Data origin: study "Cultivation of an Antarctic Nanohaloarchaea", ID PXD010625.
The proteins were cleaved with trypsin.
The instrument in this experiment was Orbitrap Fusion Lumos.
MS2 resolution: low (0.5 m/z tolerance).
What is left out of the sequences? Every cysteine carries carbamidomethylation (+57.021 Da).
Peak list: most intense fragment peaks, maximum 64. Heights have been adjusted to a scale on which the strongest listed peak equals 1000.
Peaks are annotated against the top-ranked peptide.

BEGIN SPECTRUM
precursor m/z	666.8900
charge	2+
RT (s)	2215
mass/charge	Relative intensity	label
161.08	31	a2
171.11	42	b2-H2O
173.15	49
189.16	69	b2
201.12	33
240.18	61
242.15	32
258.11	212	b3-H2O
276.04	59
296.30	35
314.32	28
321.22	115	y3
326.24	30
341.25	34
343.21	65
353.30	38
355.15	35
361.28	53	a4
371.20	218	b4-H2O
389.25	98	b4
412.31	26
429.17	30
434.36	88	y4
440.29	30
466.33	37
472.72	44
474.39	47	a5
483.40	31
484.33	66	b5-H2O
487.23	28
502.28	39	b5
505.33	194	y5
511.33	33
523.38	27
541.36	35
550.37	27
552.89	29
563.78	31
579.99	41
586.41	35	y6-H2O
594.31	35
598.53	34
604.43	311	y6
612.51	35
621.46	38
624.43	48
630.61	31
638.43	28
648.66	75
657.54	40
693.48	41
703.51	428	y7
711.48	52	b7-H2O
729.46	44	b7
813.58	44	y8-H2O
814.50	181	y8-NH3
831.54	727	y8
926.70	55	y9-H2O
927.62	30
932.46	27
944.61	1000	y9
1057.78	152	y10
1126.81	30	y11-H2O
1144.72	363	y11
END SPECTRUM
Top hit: STSILQVVALSSK 99%
PTMs: none
Molecular formula: C58H105N15O20
Precursor mass error: -0.4 ppm
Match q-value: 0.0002
Observed mass: 1331.765 Da
Order taken from the database: S1-T2, S11-K13